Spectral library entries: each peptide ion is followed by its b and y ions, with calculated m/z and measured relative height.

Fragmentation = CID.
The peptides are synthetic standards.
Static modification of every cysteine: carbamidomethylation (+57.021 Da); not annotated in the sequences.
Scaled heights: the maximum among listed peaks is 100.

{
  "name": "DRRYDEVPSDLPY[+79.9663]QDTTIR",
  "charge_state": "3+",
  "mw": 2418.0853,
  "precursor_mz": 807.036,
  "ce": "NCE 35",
  "mz": [1713.773,1584.731,1485.662,1388.609,1346.634,1301.577,1233.549,1186.550,1074.486,1073.466,996.435,976.414,965.404,934.438,907.891,857.390,843.862,835.369,792.869,743.335,733.384,722.347,706.327,694.808,673.820,651.292,617.278,605.325,593.779,591.300,559.765,537.237,516.249,490.298,467.723,428.236,418.188,353.667,296.154],
  "intensity": [1.00,2.00,17.00,2.00,1.00,2.00,2.00,47.00,29.00,60.01,4.00,3.00,15.00,9.00,3.00,2.00,2.00,2.00,5.00,22.00,4.00,4.00,6.00,2.00,85.99,2.00,100.00,3.00,2.00,1.00,11.00,7.00,2.00,14.00,29.00,1.00,22.00,34.01,7.00],
  "ann": ["y14","y13","y12","y11","b11","y10","b10","y9","y17++","y8","y16++","y7","b15++","b7","b14++","y14++","b13++","b6","y13++","y12++","y6","b12++","b5","y11++","b11++","y10++","b10++","y5","y9++","b4","b9++","y8++","b8++","y4","b7++","b3","b6++","b5++","b4++"]
}

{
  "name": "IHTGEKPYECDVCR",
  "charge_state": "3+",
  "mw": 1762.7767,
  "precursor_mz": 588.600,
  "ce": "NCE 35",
  "mz": [1098.434,1001.382,838.318,825.854,757.324,709.276,706.800,678.290,666.357,665.790,613.768,608.277,549.245,528.261,463.740,434.218,352.198,335.150,251.150],
  "intensity": [7.00,1.00,2.00,1.00,100.00,5.00,36.01,1.00,2.00,2.00,5.00,1.00,7.00,1.00,1.00,7.00,3.00,2.00,25.00],
  "ann": ["y8","y7","y6","y13++","y12++","y5","y11++","y10++","b6","b11++","y9++","b10++","y4","b9++","b8++","y3","b3","y2","b2"]
}

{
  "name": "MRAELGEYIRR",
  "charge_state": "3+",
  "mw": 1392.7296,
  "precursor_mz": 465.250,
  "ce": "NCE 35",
  "mz": [1063.524,950.440,787.377,658.334,631.852,610.316,607.367,601.313,553.801,532.266,518.283,488.229,453.761,444.304,397.219,394.192,368.709,359.186,331.220,329.671,304.187,301.160,288.149,222.656,175.119],
  "intensity": [1.00,5.00,31.01,15.00,22.00,24.00,5.00,12.00,49.00,3.00,25.00,33.01,100.00,13.00,7.00,3.00,3.00,3.00,6.00,1.00,71.00,1.00,20.00,1.00,25.00],
  "ann": ["b9","b8","b7","b6","y10++","b10++","y4","b5","y9++","b9++","y8++","b4","y7++","y3","y6++","b7++","y5++","b3","y2","b6++","y4++","b5++","b2","y3++","y1"]
}

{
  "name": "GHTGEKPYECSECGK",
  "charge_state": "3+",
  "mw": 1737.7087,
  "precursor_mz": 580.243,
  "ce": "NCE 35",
  "mz": [1129.429,1032.376,870.410,869.313,796.809,772.821,768.298,740.270,722.298,693.787,688.283,629.266,565.218,500.230,493.208,482.199,370.639,364.165,296.135,204.134,195.088],
  "intensity": [14.59,2.08,3.12,7.29,6.25,100.00,1.04,11.46,69.78,2.08,3.12,8.33,20.84,2.08,2.08,2.08,1.04,9.38,5.21,1.04,17.71],
  "ann": ["y9","y8","b8","y7","b14++","y13++","b13++","y6","y12++","y11++","b12++","y10++","y9++","b9++","y4","b5","y6++","y3","b3","y2","b2"]
}

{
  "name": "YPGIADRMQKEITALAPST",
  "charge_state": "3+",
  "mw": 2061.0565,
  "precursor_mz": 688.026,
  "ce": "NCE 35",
  "mz": [972.006,902.483,901.477,879.964,844.445,816.425,787.903,660.356,375.187,304.150],
  "intensity": [6.00,1.00,4.00,100.00,13.00,2.00,2.00,2.00,2.00,10.00],
  "ann": ["b18++","y9","y17++","b16++","b15++","y15++","b14++","y7","y4","y3"]
}

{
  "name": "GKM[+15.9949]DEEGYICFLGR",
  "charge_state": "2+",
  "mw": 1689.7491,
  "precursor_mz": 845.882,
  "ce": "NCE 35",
  "mz": [1516.645,1505.640,1459.623,1358.604,1346.539,1243.578,1199.471,1114.535,1039.440,985.492,928.471,926.356,817.371,765.408,763.293,758.826,753.324,730.315,706.271,679.806,673.773,652.324,622.292,600.239,577.229,557.771,520.224,493.250,492.293,463.682,448.186,382.150,345.224,333.159],
  "intensity": [6.95,19.45,25.00,50.00,8.33,34.72,6.95,68.07,30.57,100.00,27.78,19.45,34.72,62.50,20.84,15.28,15.28,8.33,18.05,5.55,2.78,91.65,2.78,6.95,9.72,4.17,4.17,11.11,25.00,2.78,13.89,2.78,11.11,4.17],
  "ann": ["b13","y12","b12","y11","b11","y10","b10","y9","b9","y8","y7","b8","y13++","y6","b7","b13++","y12++","b12++","b6","y11++","b11++","y5","y10++","b10++","b5","y9++","b9++","y8++","y4","b8++","b4","b7++","y3","b3"]
}

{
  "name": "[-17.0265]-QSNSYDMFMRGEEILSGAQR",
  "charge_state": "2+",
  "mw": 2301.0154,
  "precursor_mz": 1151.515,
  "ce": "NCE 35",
  "mz": [1871.794,1784.762,1671.678,1558.594,1429.551,1300.509,1243.487,1215.644,1087.386,1064.459,1059.543,1052.483,1002.521,1000.430,995.461,964.911,956.345,951.945,936.401,873.479,870.414,812.900,809.277,747.380,744.436,678.237,673.846,631.352,608.326,563.210,518.268,431.236,400.146],
  "intensity": [1.00,3.00,3.00,8.00,5.00,1.00,6.00,1.00,2.00,5.00,20.00,7.00,3.00,1.00,4.00,1.00,3.00,3.00,17.00,11.00,4.00,100.00,2.00,3.00,11.00,4.00,1.00,5.00,1.00,1.00,5.00,2.00,2.00],
  "ann": ["b16","b15","b14","b13","b12","b11","b10","y11","b9","b19++","y10","y18++","y9","b18++","y17++","b17++","b8","y16++","b16++","y8","y15++","y14++","b7","y13++","y7","b6","y12++","y6","y11++","b5","y5","y4","b4"]
}

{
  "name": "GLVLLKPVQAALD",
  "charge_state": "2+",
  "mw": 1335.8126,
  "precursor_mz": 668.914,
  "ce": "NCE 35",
  "mz": [1090.698,1067.646,1019.661,954.562,948.624,841.478,820.565,713.383,640.403,624.444,616.330,602.395,583.861,545.853,534.327,517.262,510.334,496.349,389.203,383.265,318.166,270.181,247.129],
  "intensity": [26.00,3.00,8.00,6.00,6.00,16.00,6.00,13.00,24.00,18.01,6.00,74.02,4.00,100.00,4.00,4.00,12.00,34.01,3.00,6.00,2.00,4.00,6.00],
  "ann": ["b11","y10","b10","y9","b9","y8","b8","y7","y12++","b6","y6","b12++","y11++","b11++","y10++","y5","b10++","b5","y4","b4","y3","b3","y2"]
}

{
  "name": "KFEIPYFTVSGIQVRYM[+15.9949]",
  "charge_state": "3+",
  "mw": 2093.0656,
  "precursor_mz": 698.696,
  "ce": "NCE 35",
  "mz": [1382.735,1269.651,1212.630,1125.598,1068.551,1026.530,983.493,969.482,965.017,925.482,909.958,883.485,882.450,845.437,825.429,805.435,788.895,778.413,755.901,740.369,712.345,658.837,635.329,615.350,606.819,585.303,584.286,563.303,534.779,518.297,513.768,485.218,441.729,413.218,405.213,356.676,329.117],
  "intensity": [2.00,6.00,3.00,6.00,2.00,5.00,4.00,23.00,47.00,6.00,2.00,100.00,22.00,1.00,12.00,49.00,12.00,3.00,50.98,2.00,39.99,3.00,16.00,3.00,15.00,22.00,54.00,9.00,3.00,35.01,3.00,49.00,5.00,4.00,2.00,4.00,15.00],
  "ann": ["b12","b11","b10","b9","y9","b8","y16++","y8","b16++","b7","y15++","b15++","y7","y14++","y6","b14++","y13++","b6","b13++","y12++","y5","y11++","b11++","b5","b10++","y10++","y4","b9++","y9++","b4","b8++","y3","y7++","y6++","b3","y5++","y2"]
}

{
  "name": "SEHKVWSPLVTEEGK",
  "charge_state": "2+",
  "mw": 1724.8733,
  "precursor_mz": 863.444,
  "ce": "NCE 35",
  "mz": [1522.754,1393.711,1372.747,1264.668,1244.652,1163.621,1145.584,1064.552,959.504,872.472,854.416,819.928,790.391,775.420,767.383,761.880,755.407,686.877,662.336,582.314,581.304,563.267,482.236,462.219,354.141,333.177],
  "intensity": [8.00,4.00,12.00,4.00,54.00,17.00,100.00,3.00,41.99,18.99,32.01,2.00,2.00,1.00,26.00,18.99,60.99,9.00,5.00,8.00,37.99,31.01,23.00,3.00,9.00,3.00],
  "ann": ["b13","b12","y12","b11","y11","b10","y10","b9","y9","y8","b7","y14++","b14++","y7","b6","b13++","y13++","y12++","y6","b10++","b5","y5","b4","y4","b3","y3"]
}